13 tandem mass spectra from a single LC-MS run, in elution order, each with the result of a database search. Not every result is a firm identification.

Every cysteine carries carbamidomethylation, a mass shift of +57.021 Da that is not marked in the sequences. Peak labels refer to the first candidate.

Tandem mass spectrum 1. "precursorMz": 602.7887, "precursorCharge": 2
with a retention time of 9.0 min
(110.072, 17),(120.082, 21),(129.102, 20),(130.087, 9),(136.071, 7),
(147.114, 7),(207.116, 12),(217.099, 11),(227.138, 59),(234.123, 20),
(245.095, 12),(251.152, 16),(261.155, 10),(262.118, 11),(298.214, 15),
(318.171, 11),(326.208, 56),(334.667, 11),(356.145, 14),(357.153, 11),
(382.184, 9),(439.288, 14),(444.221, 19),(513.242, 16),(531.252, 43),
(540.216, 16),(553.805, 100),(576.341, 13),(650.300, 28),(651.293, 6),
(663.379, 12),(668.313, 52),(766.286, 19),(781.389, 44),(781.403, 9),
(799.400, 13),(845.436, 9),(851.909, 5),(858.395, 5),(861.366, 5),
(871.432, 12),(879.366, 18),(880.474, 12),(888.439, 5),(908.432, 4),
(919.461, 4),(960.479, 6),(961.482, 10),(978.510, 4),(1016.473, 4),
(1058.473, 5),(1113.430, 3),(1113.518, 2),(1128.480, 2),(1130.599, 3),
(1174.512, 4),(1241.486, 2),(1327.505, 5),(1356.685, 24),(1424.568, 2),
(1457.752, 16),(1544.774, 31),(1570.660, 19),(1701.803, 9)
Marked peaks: 110.072 [immonium H], 129.102 [y1-H2O+], 130.087 [y1-NH3+], 147.114 [y1+], 227.138 [b2+], 261.155 [y2+], 298.214 [a3+], 318.171 [y3+], 326.208 [b3+], 439.288 [b4+], 444.221 [y5-H3PO4+], 531.252 [y6-H3PO4+], 553.805 [p-H3PO4++], 576.341 [b5+], 663.379 [b6+], 668.313 [y7-H3PO4+], 766.286 [y7+], 781.389 [y8-H3PO4+], 861.366 [y8-H2O+], 879.366 [y8+], 880.474 [y9-H3PO4+], 960.479 [b10-H3PO4+], 1058.473 [b10+]
Suggested sequence: (ac)-ALVLHSGS(ph)GNK
Conf.: almost certain
Theoretical neutral mass: 1203.5649 Da; Intensity explained: 57%

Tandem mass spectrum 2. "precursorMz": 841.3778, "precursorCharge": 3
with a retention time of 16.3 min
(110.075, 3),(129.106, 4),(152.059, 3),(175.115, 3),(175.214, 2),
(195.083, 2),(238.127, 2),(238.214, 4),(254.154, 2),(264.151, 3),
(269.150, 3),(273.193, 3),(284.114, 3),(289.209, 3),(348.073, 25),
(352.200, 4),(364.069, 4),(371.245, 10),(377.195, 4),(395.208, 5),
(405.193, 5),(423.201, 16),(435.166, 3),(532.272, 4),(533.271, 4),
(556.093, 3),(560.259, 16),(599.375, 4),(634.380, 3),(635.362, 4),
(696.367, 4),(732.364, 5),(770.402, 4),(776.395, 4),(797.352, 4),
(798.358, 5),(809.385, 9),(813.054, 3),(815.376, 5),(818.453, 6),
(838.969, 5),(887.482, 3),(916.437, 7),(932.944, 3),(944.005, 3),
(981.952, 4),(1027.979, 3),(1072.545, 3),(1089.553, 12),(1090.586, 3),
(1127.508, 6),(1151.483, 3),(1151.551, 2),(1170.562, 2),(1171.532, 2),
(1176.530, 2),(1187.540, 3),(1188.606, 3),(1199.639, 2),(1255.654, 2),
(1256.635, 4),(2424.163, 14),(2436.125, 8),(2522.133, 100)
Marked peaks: 371.245 [y3+], 395.208 [a4+], 405.193 [b4-H2O+], 423.201 [b4+], 560.259 [b5+], 634.380 [y6-H3PO4+], 797.352 [y15-NH3++], 815.376 [b8+], 818.453 [y8-H3PO4+], 916.437 [y8+], 932.944 [y19-H3PO4++], 981.952 [y19++], 1127.508 [b12+], 2522.133 [p+]
Suggested sequence: (ac)-AATHHPASPTGGKPSS(ph)PSPPS(ph)PVR
Conf.: about even
Could also be: (ac)-AATHHPASPTGGKPSS(ph)PS(ph)PPSPVR - less likely; (ac)-AATHHPASPT(ph)GGKPSSPSPPS(ph)PVR - less likely; (ac)-AATHHPASPTGGKPS(ph)SPSPPS(ph)PVR - less likely
The peaks do not settle the modification site.

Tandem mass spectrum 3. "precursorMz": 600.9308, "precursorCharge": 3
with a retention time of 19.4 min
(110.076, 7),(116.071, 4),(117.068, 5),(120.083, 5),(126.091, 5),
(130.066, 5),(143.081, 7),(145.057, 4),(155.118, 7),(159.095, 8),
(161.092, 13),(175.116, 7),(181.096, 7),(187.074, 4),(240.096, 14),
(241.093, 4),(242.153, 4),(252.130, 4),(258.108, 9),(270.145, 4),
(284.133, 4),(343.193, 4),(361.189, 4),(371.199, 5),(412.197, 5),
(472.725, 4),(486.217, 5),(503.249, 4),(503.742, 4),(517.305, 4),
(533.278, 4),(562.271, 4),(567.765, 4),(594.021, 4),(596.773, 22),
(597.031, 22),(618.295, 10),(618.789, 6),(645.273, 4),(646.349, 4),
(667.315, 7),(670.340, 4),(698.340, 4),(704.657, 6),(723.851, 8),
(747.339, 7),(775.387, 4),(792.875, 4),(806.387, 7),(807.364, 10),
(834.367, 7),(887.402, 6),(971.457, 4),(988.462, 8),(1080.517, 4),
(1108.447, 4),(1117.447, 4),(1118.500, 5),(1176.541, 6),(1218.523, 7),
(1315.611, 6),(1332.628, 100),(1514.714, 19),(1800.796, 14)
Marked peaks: 159.095 [immonium W], 175.116 [y1+], 258.108 [b3-H3PO4+], 343.193 [y2-H2O+], 371.199 [b4-H3PO4+], 503.249 [y7++], 517.305 [y3+], 567.765 [y8++], 618.295 [y9++], 646.349 [y4+], 698.340 [b7-H3PO4+], 775.387 [y5+], 887.402 [y6-NH3+], 988.462 [y7-NH3+], 1218.523 [y9-NH3+], 1315.611 [y10-NH3+], 1332.628 [y10+], 1514.714 [y12-H2O+], 1800.796 [p+]
Suggested sequence: TS(ph)SLPTETEEERWR
Conf.: about even
Could also be: T(ph)SSLPTETEEERWR - about even; TSS(ph)LPTETEEERWR - less likely
The peaks do not settle the modification site.

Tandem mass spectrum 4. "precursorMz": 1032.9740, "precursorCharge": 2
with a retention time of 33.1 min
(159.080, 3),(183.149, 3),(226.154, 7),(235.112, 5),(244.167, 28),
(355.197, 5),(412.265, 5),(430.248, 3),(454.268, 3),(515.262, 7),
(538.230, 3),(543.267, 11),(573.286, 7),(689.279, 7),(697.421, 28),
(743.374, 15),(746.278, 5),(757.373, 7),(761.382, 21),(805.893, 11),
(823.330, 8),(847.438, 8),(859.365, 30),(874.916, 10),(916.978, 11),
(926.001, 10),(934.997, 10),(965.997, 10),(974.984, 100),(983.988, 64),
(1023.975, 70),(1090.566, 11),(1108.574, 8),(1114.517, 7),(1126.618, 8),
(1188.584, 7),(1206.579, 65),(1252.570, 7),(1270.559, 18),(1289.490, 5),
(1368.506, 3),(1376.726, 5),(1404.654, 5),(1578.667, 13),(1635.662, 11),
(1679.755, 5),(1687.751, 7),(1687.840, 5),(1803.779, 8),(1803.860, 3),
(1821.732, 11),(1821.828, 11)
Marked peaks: 226.154 [y2-H2O+], 244.167 [y2+], 355.197 [int PIGS], 689.279 [b6+], 697.421 [y7+], 746.278 [b7+], 757.373 [y15++], 761.382 [b8-H3PO4+], 805.893 [y16++], 859.365 [b8+], 983.988 [p-H3PO4++], 1023.975 [p-H2O++], 1108.574 [y12-H3PO4+], 1188.584 [y12-H2O+], 1206.579 [y12+], 1270.559 [b13-H3PO4+], 1368.506 [b13+], 1578.667 [b15+], 1635.662 [b16+], 1803.779 [b18-H2O+]
Suggested sequence: LSSS(ph)PHGIPTGSS(ph)PIGSVPK
Conf.: about even
Could also be: LS(ph)SSPHGIPTGSS(ph)PIGSVPK - less likely; LSS(ph)SPHGIPTGSS(ph)PIGSVPK - less likely; LSSS(ph)PHGIPTGS(ph)SPIGSVPK - less likely
The peaks do not settle the modification site.

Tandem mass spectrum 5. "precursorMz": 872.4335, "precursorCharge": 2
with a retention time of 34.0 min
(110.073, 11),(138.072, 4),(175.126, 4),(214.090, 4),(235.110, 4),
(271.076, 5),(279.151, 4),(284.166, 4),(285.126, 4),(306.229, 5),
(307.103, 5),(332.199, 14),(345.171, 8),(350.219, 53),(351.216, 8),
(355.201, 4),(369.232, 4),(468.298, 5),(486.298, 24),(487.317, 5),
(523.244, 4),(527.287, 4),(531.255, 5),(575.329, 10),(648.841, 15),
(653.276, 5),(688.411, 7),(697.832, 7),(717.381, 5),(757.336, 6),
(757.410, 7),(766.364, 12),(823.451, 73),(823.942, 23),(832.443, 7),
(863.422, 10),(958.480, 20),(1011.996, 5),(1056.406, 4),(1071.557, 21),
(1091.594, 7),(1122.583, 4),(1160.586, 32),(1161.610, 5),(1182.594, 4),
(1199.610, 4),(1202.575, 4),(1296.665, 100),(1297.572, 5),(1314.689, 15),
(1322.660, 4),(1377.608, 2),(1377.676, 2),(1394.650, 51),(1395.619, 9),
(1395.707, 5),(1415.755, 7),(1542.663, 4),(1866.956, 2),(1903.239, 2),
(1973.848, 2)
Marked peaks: 110.073 [immonium H], 350.219 [b3+], 468.298 [y4-H2O+], 486.298 [y4+], 575.329 [b5+], 648.841 [y12-H3PO4++], 688.411 [b6+], 697.832 [y12++], 717.381 [y13-H3PO4++], 766.364 [y13++], 823.451 [p-H3PO4++], 863.422 [p-H2O++], 958.480 [y9-H3PO4+], 1071.557 [y10-H3PO4+], 1160.586 [b11-H3PO4+], 1199.610 [y11-H3PO4+], 1296.665 [y12-H3PO4+], 1297.572 [y11+], 1377.608 [y12-NH3+], 1394.650 [y12+]
Suggested sequence: VLHPQLSGQMS(ph)PLTR
Conf.: about even
Could also be: VLHPQLS(ph)GQMSPLTR - about even
The peaks do not settle the modification site.

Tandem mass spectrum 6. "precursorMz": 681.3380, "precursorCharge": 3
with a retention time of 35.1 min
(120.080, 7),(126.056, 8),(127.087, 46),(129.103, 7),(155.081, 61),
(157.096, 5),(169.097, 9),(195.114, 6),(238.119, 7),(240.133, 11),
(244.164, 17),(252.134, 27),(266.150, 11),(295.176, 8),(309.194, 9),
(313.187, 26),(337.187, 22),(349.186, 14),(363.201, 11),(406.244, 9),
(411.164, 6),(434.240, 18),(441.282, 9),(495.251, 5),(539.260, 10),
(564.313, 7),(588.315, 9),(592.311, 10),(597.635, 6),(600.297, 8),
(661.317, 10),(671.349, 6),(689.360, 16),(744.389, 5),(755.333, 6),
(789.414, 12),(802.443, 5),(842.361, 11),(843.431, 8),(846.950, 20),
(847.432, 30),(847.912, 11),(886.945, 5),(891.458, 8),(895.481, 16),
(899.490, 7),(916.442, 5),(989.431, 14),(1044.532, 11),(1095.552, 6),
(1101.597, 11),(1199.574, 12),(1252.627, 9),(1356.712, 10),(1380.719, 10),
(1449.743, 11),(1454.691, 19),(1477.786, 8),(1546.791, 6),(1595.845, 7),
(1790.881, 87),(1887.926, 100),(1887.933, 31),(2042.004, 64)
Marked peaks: 120.080 [immonium F], 127.087 [a2+], 129.103 [y1-H2O+], 155.081 [b2+], 157.096 [y3-H3PO4++], 169.097 [int PA], 195.114 [int PP], 240.133 [int PAA], 244.164 [y2+], 252.134 [b3+], 266.150 [int PPA], 313.187 [y3-H3PO4+], 337.187 [int PPAA], 349.186 [b4+], 363.201 [int PPPA], 411.164 [y3+], 434.240 [int PPPAA], 441.282 [y4-H3PO4+], 539.260 [y4+], 588.315 [b7+], 600.297 [y10++], 661.317 [int PLFSTD], 744.389 [y7-H3PO4+], 755.333 [y6+], 842.361 [y7+], 843.431 [b10+], 846.950 [y17-H3PO4++], 886.945 [y17-H2O++], 891.458 [y8-H3PO4+], 895.481 [y18-H3PO4++], 989.431 [y8+], 1101.597 [y10-H3PO4+], 1199.574 [y10+], 1356.712 [y13-H3PO4+], 1454.691 [y13+], 1595.845 [y16-H3PO4+], 1790.881 [y17+], 1887.926 [y18+], 2042.004 [p+]
Suggested sequence: GPPPPAAPSAPLFSTDKS(ph)PK
Conf.: almost certain
Theoretical neutral mass: 2040.9922 Da; Intensity explained: 75%

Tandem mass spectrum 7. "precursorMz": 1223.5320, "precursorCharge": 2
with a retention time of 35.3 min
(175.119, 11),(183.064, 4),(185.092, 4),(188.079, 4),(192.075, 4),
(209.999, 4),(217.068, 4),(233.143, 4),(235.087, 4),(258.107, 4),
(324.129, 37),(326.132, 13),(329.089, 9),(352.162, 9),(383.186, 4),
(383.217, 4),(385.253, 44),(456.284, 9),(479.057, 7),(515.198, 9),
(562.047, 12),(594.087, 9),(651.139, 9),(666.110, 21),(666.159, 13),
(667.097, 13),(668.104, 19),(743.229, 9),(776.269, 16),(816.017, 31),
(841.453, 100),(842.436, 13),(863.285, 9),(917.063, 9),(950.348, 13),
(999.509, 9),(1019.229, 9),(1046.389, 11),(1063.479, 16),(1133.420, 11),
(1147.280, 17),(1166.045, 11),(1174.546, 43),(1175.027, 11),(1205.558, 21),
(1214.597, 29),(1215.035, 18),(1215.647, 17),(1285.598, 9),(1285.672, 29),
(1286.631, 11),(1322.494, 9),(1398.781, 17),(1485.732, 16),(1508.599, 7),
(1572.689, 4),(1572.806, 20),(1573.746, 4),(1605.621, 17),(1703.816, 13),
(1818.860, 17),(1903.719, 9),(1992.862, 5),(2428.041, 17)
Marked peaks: 175.119 [y1+], 185.092 [int PS], 385.253 [y3+], 456.284 [y4+], 743.229 [b7+], 841.453 [y8+], 950.348 [b10-H3PO4+], 999.509 [y10+], 1174.546 [p-H3PO4++], 1214.597 [y12+], 1215.035 [p-NH3++], 1285.672 [y13+], 1572.806 [y16+], 1605.621 [b16+], 1703.816 [y17+], 1818.860 [y18+], 1903.719 [b19+]
Suggested sequence: NAST(ph)SSDMSSLASQGTPSNSAPLR
Conf.: less likely
Could also be: NAS(ph)TSSDMSSLASQGTPSNSAPLR - less likely; NASTS(ph)SDMSSLASQGTPSNSAPLR - less likely; NASTSS(ph)DMSSLASQGTPSNSAPLR - less likely
The peaks do not settle the modification site.

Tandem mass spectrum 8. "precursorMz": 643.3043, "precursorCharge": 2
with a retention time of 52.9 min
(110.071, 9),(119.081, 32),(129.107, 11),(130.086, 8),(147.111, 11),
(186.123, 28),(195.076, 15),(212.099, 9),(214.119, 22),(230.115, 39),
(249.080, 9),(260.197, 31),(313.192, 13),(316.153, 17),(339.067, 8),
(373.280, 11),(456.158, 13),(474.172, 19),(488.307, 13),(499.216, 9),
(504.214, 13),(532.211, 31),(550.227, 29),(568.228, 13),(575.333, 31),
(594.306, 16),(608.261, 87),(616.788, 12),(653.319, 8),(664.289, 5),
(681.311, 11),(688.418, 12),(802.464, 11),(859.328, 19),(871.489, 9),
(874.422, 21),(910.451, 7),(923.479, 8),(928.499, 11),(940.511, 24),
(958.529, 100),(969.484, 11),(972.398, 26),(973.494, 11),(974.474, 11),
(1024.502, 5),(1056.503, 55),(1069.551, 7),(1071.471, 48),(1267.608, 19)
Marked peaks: 130.086 [y1-NH3+], 147.111 [y1+], 212.099 [b2-H2O+], 230.115 [b2+], 260.197 [y2+], 373.280 [y3+], 488.307 [y4+], 575.333 [y5+], 594.306 [p-H3PO4++], 688.418 [y6+], 802.464 [y7+], 871.489 [y8-H3PO4+], 958.529 [y9-H3PO4+], 969.484 [y8+], 1056.503 [y9+]
Suggested sequence: TQSS(ph)NLSDILK
Conf.: more likely than not
Could also be: TQS(ph)SNLSDILK - less likely
The peaks do not settle the modification site.

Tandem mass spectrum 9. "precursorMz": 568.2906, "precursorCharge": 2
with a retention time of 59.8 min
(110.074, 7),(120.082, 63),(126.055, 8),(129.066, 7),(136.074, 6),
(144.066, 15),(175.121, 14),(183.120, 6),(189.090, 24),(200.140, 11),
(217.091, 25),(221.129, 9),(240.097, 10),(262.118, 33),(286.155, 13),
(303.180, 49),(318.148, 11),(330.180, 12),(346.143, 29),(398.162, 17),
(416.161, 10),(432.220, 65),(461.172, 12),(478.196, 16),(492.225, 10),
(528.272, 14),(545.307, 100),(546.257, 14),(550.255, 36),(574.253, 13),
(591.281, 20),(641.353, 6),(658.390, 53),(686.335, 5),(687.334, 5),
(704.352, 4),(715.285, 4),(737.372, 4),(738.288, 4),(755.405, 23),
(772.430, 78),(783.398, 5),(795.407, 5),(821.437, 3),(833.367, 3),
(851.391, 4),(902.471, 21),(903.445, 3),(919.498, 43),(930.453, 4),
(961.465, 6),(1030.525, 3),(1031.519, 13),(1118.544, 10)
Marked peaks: 120.082 [immonium F], 175.121 [y1+], 189.090 [a2+], 262.118 [int FN], 286.155 [y2-NH3+], 303.180 [y2+], 346.143 [b3-H2O+], 432.220 [y3+], 461.172 [b4-NH3+], 478.196 [b4+], 528.272 [y4-NH3+], 545.307 [y4+], 574.253 [b5-NH3+], 591.281 [b5+], 641.353 [y5-NH3+], 658.390 [y5+], 687.334 [b6-NH3+], 704.352 [b6+], 755.405 [y6-NH3+], 772.430 [y6+], 902.471 [y7-NH3+], 919.498 [y7+], 961.465 [b8+]
Suggested sequence: DTFNLLEQR
Conf.: highly likely
Theoretical neutral mass: 1134.5669 Da; Intensity explained: 71%

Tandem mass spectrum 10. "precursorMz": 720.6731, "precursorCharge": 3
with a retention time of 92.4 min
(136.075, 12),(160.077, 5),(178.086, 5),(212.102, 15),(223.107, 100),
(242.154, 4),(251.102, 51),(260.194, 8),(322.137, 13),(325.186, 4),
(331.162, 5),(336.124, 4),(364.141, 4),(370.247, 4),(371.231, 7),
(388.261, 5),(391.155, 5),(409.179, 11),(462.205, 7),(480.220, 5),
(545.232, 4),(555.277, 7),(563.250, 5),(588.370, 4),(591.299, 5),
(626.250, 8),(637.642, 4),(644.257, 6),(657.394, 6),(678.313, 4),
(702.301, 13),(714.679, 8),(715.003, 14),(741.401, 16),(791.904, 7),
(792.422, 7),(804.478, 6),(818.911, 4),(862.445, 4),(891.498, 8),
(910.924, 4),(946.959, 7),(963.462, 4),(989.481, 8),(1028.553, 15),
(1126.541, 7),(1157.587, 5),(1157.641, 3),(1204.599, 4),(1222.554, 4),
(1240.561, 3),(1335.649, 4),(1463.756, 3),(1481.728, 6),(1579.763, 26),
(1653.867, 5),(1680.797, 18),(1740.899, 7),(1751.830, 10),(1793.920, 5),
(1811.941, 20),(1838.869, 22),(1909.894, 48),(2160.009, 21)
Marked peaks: 136.075 [immonium Y], 212.102 [int PN], 223.107 [a2+], 251.102 [b2+], 260.194 [y2+], 322.137 [b3+], 325.186 [int PNL], 331.162 [int ASAT], 370.247 [y3-H2O+], 371.231 [y3-NH3+], 388.261 [y3+], 391.155 [b4-H2O+], 409.179 [b4+], 462.205 [b5-H2O+], 563.250 [b6-H2O+], 588.370 [y5+], 657.394 [y6-H3PO4+], 678.313 [b7+], 714.679 [p-H2O+++], 715.003 [p-NH3+++], 741.401 [y13-H3PO4++], 791.904 [y14-H3PO4++], 891.498 [y8-H3PO4+], 910.924 [y16-H2O++], 946.959 [y17-NH3++], 989.481 [y8+], 1028.553 [y9-H3PO4+], 1126.541 [y9+], 1157.587 [y10-H3PO4+], 1240.561 [b12-H2O+], 1579.763 [y13+], 1653.867 [y15-H3PO4+], 1680.797 [y14+], 1740.899 [y16-H3PO4+], 1751.830 [y15+], 1811.941 [y17-H3PO4+], 1838.869 [y16+], 1909.894 [y17+], 2160.009 [p+]
Suggested sequence: SYASATPNLEHSFS(ph)SIQLK
Conf.: more likely than not
Could also be: SYASATPNLEHS(ph)FSSIQLK - less likely
The peaks do not settle the modification site.

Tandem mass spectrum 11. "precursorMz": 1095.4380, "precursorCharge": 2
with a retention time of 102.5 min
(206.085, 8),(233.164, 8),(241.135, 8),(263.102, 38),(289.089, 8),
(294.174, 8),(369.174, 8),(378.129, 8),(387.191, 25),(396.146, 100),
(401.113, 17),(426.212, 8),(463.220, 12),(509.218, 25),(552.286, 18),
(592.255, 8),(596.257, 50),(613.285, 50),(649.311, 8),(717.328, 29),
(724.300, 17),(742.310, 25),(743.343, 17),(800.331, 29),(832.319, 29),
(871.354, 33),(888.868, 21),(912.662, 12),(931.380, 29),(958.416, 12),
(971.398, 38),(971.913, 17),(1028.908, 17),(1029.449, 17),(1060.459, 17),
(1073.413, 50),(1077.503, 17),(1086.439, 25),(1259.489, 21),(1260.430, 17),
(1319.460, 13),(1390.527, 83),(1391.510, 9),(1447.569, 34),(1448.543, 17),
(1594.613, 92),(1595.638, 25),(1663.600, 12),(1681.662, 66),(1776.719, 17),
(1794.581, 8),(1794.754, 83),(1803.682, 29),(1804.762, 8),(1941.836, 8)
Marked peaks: 263.102 [int FD], 369.174 [b3-H2O+], 378.129 [y3-H2O+], 387.191 [b3+], 396.146 [y3+], 463.220 [int SLFD], 509.218 [y4+], 596.257 [y5+], 613.285 [b5+], 800.331 [y7+], 832.319 [b15-H2O++], 871.354 [b7+], 888.868 [b16-H2O++], 931.380 [y8+], 958.416 [b8+], 971.398 [b17++], 1028.908 [b18++], 1073.413 [b9+], 1086.439 [p-H2O++], 1259.489 [b11+], 1390.527 [b12+], 1447.569 [b13+], 1448.543 [y13+], 1594.613 [b14+], 1681.662 [b15+], 1776.719 [b16-H2O+], 1794.754 [b16+], 1803.682 [y16+], 1941.836 [b17+]
Suggested sequence: KEEPEEESDGEMGFSLFDD
Conf.: almost certain
Theoretical neutral mass: 2188.8630 Da; Intensity explained: 74%

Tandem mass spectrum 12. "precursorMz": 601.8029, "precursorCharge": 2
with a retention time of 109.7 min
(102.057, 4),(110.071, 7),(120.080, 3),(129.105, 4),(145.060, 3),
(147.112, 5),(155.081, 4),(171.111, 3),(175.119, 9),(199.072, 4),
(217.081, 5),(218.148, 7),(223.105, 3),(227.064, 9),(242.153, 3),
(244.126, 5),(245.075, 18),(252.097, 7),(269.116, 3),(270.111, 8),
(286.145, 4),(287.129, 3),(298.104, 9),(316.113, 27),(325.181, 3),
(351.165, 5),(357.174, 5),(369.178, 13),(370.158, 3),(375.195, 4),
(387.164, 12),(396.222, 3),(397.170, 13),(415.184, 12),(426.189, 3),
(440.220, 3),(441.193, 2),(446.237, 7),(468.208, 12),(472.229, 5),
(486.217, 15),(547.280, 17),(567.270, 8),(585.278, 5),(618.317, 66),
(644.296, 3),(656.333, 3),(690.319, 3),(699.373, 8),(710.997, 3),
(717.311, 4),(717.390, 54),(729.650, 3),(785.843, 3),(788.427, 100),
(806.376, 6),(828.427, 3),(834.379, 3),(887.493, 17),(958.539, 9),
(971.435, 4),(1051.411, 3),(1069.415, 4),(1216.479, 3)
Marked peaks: 171.111 [int AV], 175.119 [y1+], 217.081 [a2+], 227.064 [b2-H2O+], 244.126 [int ATA], 245.075 [b2+], 298.104 [b3-H2O+], 316.113 [b3+], 357.174 [int DAVA], 375.195 [y3+], 397.170 [b4-H2O+], 415.184 [b4+], 446.237 [y4+], 468.208 [b5-H2O+], 486.217 [b5+], 547.280 [y5+], 567.270 [b6-H2O+], 585.278 [b6+], 618.317 [y6+], 656.333 [b7+], 699.373 [y7-H2O+], 717.390 [y7+], 788.427 [y8+], 887.493 [y9+], 958.539 [y10+]
Suggested sequence: EDAVAVATAAER
Conf.: almost certain
Theoretical neutral mass: 1201.5939 Da; Intensity explained: 72%

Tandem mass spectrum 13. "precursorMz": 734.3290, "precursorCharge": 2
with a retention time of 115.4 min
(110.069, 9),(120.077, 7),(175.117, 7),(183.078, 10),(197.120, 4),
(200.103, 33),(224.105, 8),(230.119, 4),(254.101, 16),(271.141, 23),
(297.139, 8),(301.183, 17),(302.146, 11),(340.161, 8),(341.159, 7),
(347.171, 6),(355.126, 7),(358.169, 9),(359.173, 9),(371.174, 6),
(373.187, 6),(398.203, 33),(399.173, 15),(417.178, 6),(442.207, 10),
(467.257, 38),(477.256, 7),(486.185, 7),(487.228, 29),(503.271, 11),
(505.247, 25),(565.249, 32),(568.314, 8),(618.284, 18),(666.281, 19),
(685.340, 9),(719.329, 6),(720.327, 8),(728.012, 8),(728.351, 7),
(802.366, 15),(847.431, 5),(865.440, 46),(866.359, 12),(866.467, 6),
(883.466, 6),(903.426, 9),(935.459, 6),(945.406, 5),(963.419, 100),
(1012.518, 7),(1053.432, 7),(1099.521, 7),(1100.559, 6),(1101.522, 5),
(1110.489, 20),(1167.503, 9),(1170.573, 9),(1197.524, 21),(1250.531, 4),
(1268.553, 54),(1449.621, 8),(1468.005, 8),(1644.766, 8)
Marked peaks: 183.078 [b2-NH3+], 200.103 [b2+], 271.141 [b3+], 301.183 [y3+], 340.161 [b4-H2O+], 358.169 [b4+], 467.257 [y5-H3PO4+], 487.228 [b5-H2O+], 505.247 [b5+], 565.249 [y5+], 568.314 [y6-H3PO4+], 666.281 [y6+], 685.340 [p-H3PO4++], 802.366 [b8+], 865.440 [y9-H3PO4+], 866.359 [y8+], 903.426 [b9+], 945.406 [y9-H2O+], 963.419 [y9+], 1012.518 [y10-H3PO4+], 1099.521 [y11-H3PO4+], 1110.489 [y10+], 1170.573 [y12-H3PO4+], 1197.524 [y11+], 1250.531 [y12-H2O+], 1268.553 [y12+]
Suggested sequence: AQASFPAETPS(ph)PGK
Conf.: almost certain
Theoretical neutral mass: 1466.6443 Da; Intensity explained: 64%

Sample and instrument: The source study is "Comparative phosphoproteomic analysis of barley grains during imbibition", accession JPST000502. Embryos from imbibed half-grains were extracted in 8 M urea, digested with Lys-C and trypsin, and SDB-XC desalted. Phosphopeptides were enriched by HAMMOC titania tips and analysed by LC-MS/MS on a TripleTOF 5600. The sample: organism: Hordeum vulgare; strain: Golden Promise; material: embryo; extract: phosphopeptide enrichment (HAMMOC, titania). For digestion, trypsin was used. Data acquired on TripleTOF 5600.